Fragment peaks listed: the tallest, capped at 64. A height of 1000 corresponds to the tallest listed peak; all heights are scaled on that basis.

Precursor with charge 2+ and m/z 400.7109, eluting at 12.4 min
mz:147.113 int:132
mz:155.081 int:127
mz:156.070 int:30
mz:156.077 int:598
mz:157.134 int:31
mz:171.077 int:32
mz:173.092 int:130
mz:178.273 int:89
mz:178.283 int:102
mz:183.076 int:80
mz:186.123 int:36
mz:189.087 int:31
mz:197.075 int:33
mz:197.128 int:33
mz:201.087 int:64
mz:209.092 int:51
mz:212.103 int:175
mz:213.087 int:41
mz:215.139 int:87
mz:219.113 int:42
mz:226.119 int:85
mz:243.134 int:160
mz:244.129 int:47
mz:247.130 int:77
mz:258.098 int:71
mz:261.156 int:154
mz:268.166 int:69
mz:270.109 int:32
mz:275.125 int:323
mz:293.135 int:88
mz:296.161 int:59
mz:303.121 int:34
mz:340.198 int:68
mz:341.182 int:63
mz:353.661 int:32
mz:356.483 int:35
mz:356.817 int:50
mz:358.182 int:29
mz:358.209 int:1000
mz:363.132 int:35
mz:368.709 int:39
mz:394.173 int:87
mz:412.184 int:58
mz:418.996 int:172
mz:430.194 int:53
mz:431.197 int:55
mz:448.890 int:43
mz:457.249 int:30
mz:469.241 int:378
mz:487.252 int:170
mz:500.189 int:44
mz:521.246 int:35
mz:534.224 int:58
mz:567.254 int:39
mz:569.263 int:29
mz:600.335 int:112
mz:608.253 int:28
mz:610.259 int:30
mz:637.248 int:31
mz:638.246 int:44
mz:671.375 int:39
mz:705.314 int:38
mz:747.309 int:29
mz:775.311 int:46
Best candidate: EALEPNK (firm)
Calculated mass: 799.4076 Da
Mass error: -0.4 ppm
Cleavages seen: 6 of 6
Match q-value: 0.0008
Protein match: Nephrocystin-1 (NPHP1, O15259)
Protein's organism: Homo sapiens
Observed mass: 799.407 Da
Identified fragments: 358.209 [y3] | 469.241 [y4-H2O] | 487.252 [y4] | 261.156 [y2] | 147.113 [y1] | 173.092 [a2] | 600.335 [y5] | 183.076 [b2-H2O] | 340.198 [y3-H2O] | 201.087 [b2] | 341.182 [y3-NH3] | 296.161 [b3-H2O] | 244.129 [y4²⁺] | 671.375 [y6]

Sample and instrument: The study's record names Homo sapiens and Mus musculus. The sample was digested using trypsin. Fragment spectra were generated by HCD and measured on Orbitrap Fusion Lumos.